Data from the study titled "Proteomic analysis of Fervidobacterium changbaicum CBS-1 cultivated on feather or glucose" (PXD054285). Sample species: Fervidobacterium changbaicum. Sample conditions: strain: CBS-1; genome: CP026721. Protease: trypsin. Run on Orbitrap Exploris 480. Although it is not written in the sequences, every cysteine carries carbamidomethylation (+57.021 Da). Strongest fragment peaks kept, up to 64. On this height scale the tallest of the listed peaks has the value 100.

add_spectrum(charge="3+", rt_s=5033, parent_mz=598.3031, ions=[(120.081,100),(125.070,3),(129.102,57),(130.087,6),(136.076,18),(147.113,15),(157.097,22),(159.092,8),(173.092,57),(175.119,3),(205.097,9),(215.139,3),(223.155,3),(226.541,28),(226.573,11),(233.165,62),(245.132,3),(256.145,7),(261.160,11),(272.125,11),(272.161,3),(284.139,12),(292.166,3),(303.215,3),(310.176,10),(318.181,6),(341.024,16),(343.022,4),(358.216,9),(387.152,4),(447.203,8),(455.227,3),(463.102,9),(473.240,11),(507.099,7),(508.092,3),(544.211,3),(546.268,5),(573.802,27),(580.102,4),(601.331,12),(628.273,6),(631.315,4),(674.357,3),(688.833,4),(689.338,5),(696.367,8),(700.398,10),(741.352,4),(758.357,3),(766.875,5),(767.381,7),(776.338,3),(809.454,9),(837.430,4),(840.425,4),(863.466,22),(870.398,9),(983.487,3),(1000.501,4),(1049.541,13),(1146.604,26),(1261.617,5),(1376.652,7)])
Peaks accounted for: immonium F (120.08), y1-H2O (129.10), y1-NH3 (130.09), immonium Y (136.08), y1 (147.11), internal-GV (157.10), immonium W (159.09), internal-FG (205.10), a2 (233.17), internal-PW-CO (256.15), b2 (261.16), internal-GVD (272.13), internal-PW (284.14), y2-H2O (292.17), y2 (310.18), b3 (318.18), internal-GVDD (387.15), internal-PWY (447.20), y3-H2O (455.23), y3 (473.24), internal-PWYV (546.27), y8 2+ (573.80), y4 (601.33), y9 2+ (631.32), y10 2+ (688.83), y10 2+ isotope (689.34), y5 (700.40), y12-NH3 2+ (758.36), y12 2+ (766.88), y12 2+ isotope (767.38), internal-PWYVKY (837.43), y6 (863.47), y7 (1049.54), y8 (1146.60), y9 (1261.62), y10 (1376.65)
What it could be:
- LFGVDDPWYVKYYK, probability 0.99
PTMs: none; Calculated mass: 1791.8872 Da; Precursor mass error: +0.1 ppm; Explained intensity: 71%; Cleavages seen: 12 of 13; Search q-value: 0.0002; Neutral mass: 1791.887 Da; Order not fixed by the main ion series: L1-F2